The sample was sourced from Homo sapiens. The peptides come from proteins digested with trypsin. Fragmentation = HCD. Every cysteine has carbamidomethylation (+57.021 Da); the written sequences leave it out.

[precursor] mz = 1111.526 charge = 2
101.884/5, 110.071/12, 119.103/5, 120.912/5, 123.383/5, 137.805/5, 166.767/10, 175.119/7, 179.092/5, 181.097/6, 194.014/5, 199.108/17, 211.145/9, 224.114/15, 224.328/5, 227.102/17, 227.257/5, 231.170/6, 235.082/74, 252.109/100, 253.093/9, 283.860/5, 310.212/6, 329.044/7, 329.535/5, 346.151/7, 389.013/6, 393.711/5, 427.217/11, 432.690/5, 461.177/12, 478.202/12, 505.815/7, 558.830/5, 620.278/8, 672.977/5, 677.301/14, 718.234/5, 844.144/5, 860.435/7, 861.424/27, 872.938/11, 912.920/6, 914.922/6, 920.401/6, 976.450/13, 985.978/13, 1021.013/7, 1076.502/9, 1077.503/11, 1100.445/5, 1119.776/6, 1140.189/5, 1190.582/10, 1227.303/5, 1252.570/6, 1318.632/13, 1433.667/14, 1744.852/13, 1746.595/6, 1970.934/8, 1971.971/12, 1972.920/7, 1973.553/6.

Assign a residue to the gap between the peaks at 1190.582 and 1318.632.
Observed 128.050, residue mass 128.059, matched to glutamine (Q).

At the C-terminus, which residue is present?
Arginine (R)

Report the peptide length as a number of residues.
20 amino acid residues.

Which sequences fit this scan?
NHPEPTLDQLTDALGGN[Deamidated]LCR, secure, 99%

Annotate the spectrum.
252.109 b(2)
235.082 b(2)-NH3
861.424 y(8)
227.102 internal-PE
199.108 internal-PT
224.114 a(2)
1433.667 y(13)
677.301 y(6)
1318.632 y(12)
1744.852 y(16)
976.450 y(9)
985.978 y(18)++
478.202 b(4)
461.177 b(4)-NH3
110.071 Imm-H
427.217 internal-PTLD
1077.503 y(10)
872.938 y(16)++
1190.582 y(11)
620.278 y(5)
1970.934 y(18)
175.119 y(1)
181.097 internal-PT-H2O

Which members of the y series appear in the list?
y1, y5, y6, y8, y9, y10, y11, y12, y13, y16 and y18.

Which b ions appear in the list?
b2 and b4.

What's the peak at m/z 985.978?
Ion: y(18)++. m/z: 985.978. Corresponds to the last 18 residues (PEPTLDQLTDALGGNLCR), charge 2+.